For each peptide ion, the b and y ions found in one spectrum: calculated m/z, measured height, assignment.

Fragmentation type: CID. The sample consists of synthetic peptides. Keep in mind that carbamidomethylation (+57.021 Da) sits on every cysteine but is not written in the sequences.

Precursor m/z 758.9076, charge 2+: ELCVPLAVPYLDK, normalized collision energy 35
243.134 1 b2
403.165 10 b3
502.233 11 b4
508.295 4 y9²⁺
557.829 2 y10²⁺
635.340 33 y5
637.844 2 y11²⁺
694.386 4 y12²⁺
712.370 2 b6
734.408 11 y6
783.407 4 b7
805.445 6 y7
882.475 12 b8
918.529 2 y8
1015.582 100 y9
1114.651 6 y10
1274.681 2 y11

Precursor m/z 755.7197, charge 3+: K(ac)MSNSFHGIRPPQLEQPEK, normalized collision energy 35
276.155 2 y2
302.153 8 b2
369.168 2 b6²⁺
372.200 2 y6²⁺
373.208 10 y3
389.185 5 b3
436.230 2 y7²⁺
466.208 3 b8²⁺
484.756 6 y8²⁺
501.267 5 y4
503.228 2 b4
522.750 3 b9²⁺
533.282 5 y9²⁺
590.260 3 b5
600.801 6 b10²⁺
611.333 19 y10²⁺
630.309 3 y5
649.327 10 b11²⁺
667.875 9 y11²⁺
696.386 28 y12²⁺
697.854 5 b12²⁺
737.329 36 b6
761.883 1 b13²⁺
764.915 6 y13²⁺
818.425 4 b14²⁺
838.449 13 y14²⁺
871.452 2 y7
874.388 13 b7
881.965 20 y15²⁺
882.946 19 b15²⁺
931.409 3 b8
938.987 21 y16²⁺
946.975 19 b16²⁺
968.505 9 y8
982.503 100 y17²⁺
995.502 4 b17²⁺
1044.493 8 b9
1048.023 19 y18²⁺
1060.023 19 b18²⁺
1065.557 13 y9
1200.594 3 b10

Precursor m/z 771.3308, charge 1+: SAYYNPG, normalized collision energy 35
287.135 9 y3
322.140 7 b3
450.198 4 y4
485.203 6 b4
599.246 100 b5
613.262 5 y5
696.299 6 b6

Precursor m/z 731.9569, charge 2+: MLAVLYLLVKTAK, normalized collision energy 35
245.132 20 b2
316.169 33 b3
319.198 21 y3
330.226 5 y6²⁺
386.768 2 y7²⁺
415.237 18 b4
447.293 21 y4
468.300 5 y8²⁺
528.321 15 b5
546.361 30 y5
574.376 21 y10²⁺
609.895 39 y11²⁺
623.386 7 b11²⁺
658.904 21 b12²⁺
659.445 54 y6
666.437 33 y12²⁺
691.385 33 b6
772.529 34 y7
804.469 18 b7
917.553 26 b8
935.592 100 y8
1016.621 18 b9
1048.677 59 y9
1144.716 2 b10
1147.745 18 y10
1218.782 34 y11
1245.764 2 b11
1316.801 8 b12

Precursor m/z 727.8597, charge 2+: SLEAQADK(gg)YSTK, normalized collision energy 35
248.160 5 y2
330.166 14 b3
335.193 22 y3
401.203 14 b4
498.256 35 y4
527.762 6 y8²⁺
529.262 9 b5
563.280 30 y9²⁺
600.299 14 b6
627.802 56 y10²⁺
684.344 5 y11²⁺
715.326 10 b7
740.394 38 y5
855.421 63 y6
926.458 100 y7
957.464 15 b8
1054.516 47 y8
1120.527 22 b9
1125.553 46 y9
1207.559 7 b10
1254.596 14 y10
1308.607 7 b11

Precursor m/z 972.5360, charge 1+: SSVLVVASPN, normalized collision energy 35
387.224 1 b4
486.292 6 b5
487.251 7 y5
585.361 16 b6
586.320 3 y6
656.398 20 b7
699.404 3 y7
743.430 100 b8
798.472 1 y8
840.483 3 b9

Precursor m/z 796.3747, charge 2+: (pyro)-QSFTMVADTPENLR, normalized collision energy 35
288.203 4 y2
402.246 5 y3
447.187 9 b4
458.230 1 y8²⁺
531.289 2 y4
573.285 2 y10²⁺
578.228 37 b5
623.808 8 y11²⁺
628.341 86 y5
677.296 78 b6
697.343 10 y12²⁺
729.389 41 y6
740.859 6 y13²⁺
748.333 46 b7
844.416 45 y7
863.360 10 b8
915.453 100 y8
964.408 77 b9
1014.521 29 y9
1061.461 1 b10
1145.562 5 y10
1190.503 2 b11
1304.546 2 b12
1417.630 10 b13

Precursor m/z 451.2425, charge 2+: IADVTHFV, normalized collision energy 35
185.128 32 b2
265.155 3 y2
300.155 12 b3
301.668 2 y5²⁺
359.182 4 y6²⁺
392.703 9 b7²⁺
394.701 2 y7²⁺
399.224 9 b4
402.214 4 y3
500.271 1 b5
503.261 20 y4
602.330 14 y5
637.330 3 b6
717.357 100 y6
784.399 4 b7
788.394 19 y7